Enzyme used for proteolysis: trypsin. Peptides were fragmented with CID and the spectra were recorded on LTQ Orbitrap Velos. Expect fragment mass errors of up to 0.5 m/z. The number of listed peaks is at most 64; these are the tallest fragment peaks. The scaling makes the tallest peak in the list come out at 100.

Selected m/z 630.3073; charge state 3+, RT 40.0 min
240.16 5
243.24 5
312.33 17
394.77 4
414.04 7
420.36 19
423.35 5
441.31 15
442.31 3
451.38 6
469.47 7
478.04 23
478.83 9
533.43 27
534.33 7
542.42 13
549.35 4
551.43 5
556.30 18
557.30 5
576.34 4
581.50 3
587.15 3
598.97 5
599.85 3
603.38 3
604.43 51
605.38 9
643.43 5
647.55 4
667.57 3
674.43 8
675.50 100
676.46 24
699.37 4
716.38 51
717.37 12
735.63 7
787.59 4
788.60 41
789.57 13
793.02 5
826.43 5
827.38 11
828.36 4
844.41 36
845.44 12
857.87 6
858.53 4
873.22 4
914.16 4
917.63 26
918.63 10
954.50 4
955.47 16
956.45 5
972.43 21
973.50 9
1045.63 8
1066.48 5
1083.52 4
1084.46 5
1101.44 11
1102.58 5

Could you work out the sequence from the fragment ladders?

For precursor m/z 630.3073 and charge 3+: neutral mass 1887.900 Da.

y series, read from the C-terminus, beginning at water plus a proton (19.018):
y2 312.33: +293.31 = maybe H + R; order not shown
y3 441.31: +128.98 = E
y4 556.30: +114.99 = D
y5 716.38: +160.08 = C(+57.02)
y6 844.41: +128.03 = Q
y7 972.43: +128.02 = Q
y8 1101.44: +129.01 = E
Between the last y ion and the whole peptide (MH+): 787.47 = a stretch of undetermined residues

Reading the b ions from the N-terminus, with a proton (1.007) as the start:
b1 420.36: +419.35 = D with the terminal +304.21
b2 533.43: +113.07 = L/I
b3 604.43: +71.00 = A
b4 675.50: +71.07 = A
b5 788.60: +113.10 = L/I
b6 917.63: +129.03 = E
b7 1045.63: +128.00 = Q

That gives [iTRAQ8plex]-DLAALEQQC[Carbamidomethyl]DE(293.31 Da); these steps do not settle the rest. I and L are not distinguished.

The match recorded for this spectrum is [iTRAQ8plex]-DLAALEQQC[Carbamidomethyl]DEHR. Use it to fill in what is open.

The gap of 293.31 is HR, calculated 293.160.
Calculated mass 1887.905 Da; observed 1887.900 Da.

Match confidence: confident
Matched peaks:
* 312.33 = y2
* 420.36 = b1
* 441.31 = y3
* 442.31 = y3 iso1
* 533.43 = b2
* 534.33 = b2 iso1
* 542.42 = y8-H2O(2+)
* 551.43 = y8(2+)
* 556.30 = y4
* 557.30 = y4 iso1
* 604.43 = b3
* 605.38 = b3 iso1
* 643.43 = y10(2+)
* 667.57 = b9(2+)
* 675.50 = b4
* 676.46 = b4 iso1
* 699.37 = y5-NH3
* 716.38 = y5
* 717.37 = y5 iso1
* 735.63 = y12(2+)
* 788.60 = b5
* 826.43 = y6-H2O
* 827.38 = y6-NH3
* 828.36 = y6-NH3 iso1
* 844.41 = y6
* 845.44 = y6 iso1
* 917.63 = b6
* 918.63 = b6 iso1
* 954.50 = y7-H2O
* 955.47 = y7-NH3
* 956.45 = y7-NH3 iso1
* 972.43 = y7
* 973.50 = y7 iso1
* 1045.63 = b7
* 1083.52 = y8-H2O
* 1084.46 = y8-NH3
* 1101.44 = y8
* 1102.58 = y8 iso1